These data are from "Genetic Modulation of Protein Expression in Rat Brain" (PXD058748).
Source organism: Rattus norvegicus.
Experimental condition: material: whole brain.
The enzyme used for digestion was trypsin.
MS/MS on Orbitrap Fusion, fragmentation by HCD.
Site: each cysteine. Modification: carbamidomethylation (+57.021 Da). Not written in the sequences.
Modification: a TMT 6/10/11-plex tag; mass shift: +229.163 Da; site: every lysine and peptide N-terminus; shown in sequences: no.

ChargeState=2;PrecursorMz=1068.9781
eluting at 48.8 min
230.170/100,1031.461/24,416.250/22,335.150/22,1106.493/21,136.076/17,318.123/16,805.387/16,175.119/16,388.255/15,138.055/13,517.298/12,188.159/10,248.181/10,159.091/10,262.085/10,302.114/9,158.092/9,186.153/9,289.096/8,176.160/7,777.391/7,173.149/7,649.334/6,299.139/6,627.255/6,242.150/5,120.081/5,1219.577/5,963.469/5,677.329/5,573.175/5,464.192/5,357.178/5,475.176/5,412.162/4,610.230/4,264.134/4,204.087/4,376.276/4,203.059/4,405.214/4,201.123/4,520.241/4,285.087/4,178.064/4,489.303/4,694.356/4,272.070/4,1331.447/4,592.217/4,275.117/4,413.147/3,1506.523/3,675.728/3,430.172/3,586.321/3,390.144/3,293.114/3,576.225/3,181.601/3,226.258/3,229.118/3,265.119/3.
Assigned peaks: y1 +R 175.119 | y2 +C 335.150 | y3 +E 464.192 | y4 +Y 627.255 | y7 +LQY 1031.461 | b1 +W 416.250 | b2 +T 517.298 | b3 +C 677.329 | b4 +Q 805.387 | b6 +WD 1106.493 | b7 +L 1219.577 | y1-NH3 158.092 | y2-NH3 318.123 | y4-NH3 610.230 | a1 388.255 | a2 489.303 | a3 649.334 | a4 777.391 | DL-CO internal 201.123 | DL internal 229.118 | LQ internal 242.150 | TC internal 262.085 | YE-CO internal 265.119 | CQ internal 289.096 | YE internal 293.114 | WD internal 302.114 | DLQ internal 357.178 | TCQ internal 390.144 | LQY internal 405.214 | QWD internal 430.172 | CQW internal 475.176 | DLQY internal 520.241 | TCQW internal 576.225 | Y immonium 136.076 | W immonium 159.091 | tag ion 230.170
Best hit: WTCQWDLQYYECR
How sure: 99%
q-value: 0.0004; From protein: Plexin-B2 (Plxnb2, A6K7K6); Location: 637-649; Protein's organism: Rattus norvegicus; Residues whose order the peaks leave open: W5-D6, Q8-Y9